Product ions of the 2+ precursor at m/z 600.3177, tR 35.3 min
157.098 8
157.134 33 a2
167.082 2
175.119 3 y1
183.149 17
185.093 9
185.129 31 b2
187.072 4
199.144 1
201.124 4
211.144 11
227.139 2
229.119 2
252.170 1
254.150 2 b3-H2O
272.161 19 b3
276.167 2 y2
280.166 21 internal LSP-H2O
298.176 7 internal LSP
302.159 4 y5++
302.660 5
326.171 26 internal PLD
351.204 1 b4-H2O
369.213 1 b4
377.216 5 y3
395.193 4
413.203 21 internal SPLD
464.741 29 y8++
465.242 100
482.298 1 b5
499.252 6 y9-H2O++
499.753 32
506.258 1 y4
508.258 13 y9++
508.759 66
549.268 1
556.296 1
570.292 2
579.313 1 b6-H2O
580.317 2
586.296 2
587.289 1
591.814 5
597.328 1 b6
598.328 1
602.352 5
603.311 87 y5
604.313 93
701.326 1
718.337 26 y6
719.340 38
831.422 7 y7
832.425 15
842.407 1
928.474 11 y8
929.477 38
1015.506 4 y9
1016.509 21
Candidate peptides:
1) ALSPLDPETTR | secure
Theoretical neutral mass: 1198.6194 Da
Cleavages seen: 9 of 10
Order taken from the database: A1-L2

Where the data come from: The material is from Homo sapiens. Fragmentation type: HCD.